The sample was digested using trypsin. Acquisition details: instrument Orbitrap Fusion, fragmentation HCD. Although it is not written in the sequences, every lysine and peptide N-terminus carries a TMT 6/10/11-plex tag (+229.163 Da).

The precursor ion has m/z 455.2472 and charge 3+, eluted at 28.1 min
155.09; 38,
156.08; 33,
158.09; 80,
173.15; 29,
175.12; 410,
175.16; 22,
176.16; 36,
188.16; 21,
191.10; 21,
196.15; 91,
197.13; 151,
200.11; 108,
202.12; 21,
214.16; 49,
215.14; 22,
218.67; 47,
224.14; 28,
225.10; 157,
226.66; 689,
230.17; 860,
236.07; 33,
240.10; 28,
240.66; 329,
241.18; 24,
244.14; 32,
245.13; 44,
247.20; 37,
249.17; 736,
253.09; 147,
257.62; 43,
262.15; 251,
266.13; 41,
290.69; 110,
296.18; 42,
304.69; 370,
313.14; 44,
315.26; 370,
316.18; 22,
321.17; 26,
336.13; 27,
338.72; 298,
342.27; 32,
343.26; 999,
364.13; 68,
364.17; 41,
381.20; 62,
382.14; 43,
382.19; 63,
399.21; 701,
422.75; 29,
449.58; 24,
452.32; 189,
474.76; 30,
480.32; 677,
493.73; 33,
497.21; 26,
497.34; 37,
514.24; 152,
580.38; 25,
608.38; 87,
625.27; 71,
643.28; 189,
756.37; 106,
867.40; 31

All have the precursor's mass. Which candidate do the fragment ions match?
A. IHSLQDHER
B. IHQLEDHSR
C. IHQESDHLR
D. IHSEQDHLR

B (IHQLEDHSR). Looking at matched b and y ions, we get 4 for A, 13 for B, 7 for C and 4 for D.

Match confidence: 0.99
Interpreted peaks: 158.09 y1-NH3; 175.12 y1; 191.10 y3-H2O++; 200.11 y3++; 225.10 internal HS; 230.17 whole tag; 240.66 b2++; 244.14 y2-H2O; 245.13 y2-NH3; 253.09 internal DH; 257.62 y4++; 262.15 y2; 266.13 internal HQ; 296.18 b3-NH3++; 304.69 b3++; 313.14 y5-H2O++; 315.26 a1; 343.26 b1; 364.13 internal EDH-H2O; 381.20 y3-H2O; 382.14 internal EDH; 382.19 y3-NH3; 399.21 y3; 449.58 precursor-NH3+++; 452.32 a2; 474.76 b6-NH3++; 480.32 b2; 497.21 y4-NH3; 514.24 y4; 580.38 a3; 608.38 b3; 625.27 y5-H2O; 643.28 y5; 756.37 y6; 867.40 y7-NH3